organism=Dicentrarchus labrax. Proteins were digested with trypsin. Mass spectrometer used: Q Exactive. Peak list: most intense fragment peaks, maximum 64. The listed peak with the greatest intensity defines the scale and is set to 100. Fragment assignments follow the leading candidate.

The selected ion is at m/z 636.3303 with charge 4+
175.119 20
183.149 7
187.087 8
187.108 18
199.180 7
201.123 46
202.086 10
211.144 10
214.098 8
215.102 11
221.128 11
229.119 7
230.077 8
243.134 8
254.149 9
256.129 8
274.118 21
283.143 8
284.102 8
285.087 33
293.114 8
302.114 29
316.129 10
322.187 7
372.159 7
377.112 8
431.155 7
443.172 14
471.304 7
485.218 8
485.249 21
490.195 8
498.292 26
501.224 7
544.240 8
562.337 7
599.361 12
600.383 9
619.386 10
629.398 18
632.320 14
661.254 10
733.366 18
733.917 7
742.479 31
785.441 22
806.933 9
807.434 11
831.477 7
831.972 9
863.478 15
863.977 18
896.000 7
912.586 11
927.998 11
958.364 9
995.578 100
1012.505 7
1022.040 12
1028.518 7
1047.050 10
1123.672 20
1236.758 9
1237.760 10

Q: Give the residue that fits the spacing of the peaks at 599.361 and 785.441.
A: The residue mass of tryptophan (W) is 186.079, which matches the gap of 186.080.

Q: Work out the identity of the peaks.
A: 201.123: b2; 377.112: internal-M[Oxidation]ND; 431.155: internal-DWE; 471.304: y4; 490.195: internal-LM[Oxidation]ND; 498.292: y8^2; 544.240: internal-DWEL; 562.337: y9^2; 599.361: y5; 785.441: y6; 806.933: y13^2; 807.434: y13^2 iso1; 831.477: y14-64^2; 831.972: y14-64^2 iso1; 863.478: y14^2; 863.977: y14^2 iso1; 896.000: y15-64^2; 927.998: y15^2; 995.578: y8; 1123.672: y9; 1236.758: y10; 1237.760: y10 iso1

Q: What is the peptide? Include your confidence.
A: TVWDWELM[Oxidation]NDIKPIWQRPAK
Conf.: confident